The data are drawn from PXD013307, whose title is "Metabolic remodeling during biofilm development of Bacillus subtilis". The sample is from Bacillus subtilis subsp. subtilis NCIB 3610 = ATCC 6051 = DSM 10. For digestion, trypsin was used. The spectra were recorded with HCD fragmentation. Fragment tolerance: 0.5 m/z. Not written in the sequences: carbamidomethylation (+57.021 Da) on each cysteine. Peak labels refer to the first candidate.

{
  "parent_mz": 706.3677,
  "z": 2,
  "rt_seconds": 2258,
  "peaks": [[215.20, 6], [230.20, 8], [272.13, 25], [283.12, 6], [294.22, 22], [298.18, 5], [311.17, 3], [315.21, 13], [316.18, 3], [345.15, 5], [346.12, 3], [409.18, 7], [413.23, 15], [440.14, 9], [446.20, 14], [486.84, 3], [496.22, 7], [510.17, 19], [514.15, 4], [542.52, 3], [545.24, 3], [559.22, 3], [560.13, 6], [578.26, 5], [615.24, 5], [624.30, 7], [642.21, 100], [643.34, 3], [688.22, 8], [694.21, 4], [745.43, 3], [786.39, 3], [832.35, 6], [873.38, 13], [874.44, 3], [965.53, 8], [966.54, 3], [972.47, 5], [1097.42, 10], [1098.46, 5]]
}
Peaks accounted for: 272.13 y2+, 615.24 y5+, 965.53 y9+, 215.20 b2+, 966.54 y9+ M+1
Assignment: TIMTPGPVEVDPR
Probability correct: 0.90
Mods: none; Monoisotopic mass: 1410.7177 Da; Error: +2.2 ppm; Matched intensity: 12%; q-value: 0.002; Protein: (S)-ureidoglycine--glyoxylate transaminase (pucG, O32148); Location: 13-25; Protein's organism: Bacillus subtilis; Observed mass: 1410.721 Da; Stretches of unproven order: T1-I2, M3-T4, P5-V8, E9-D11, P12-R13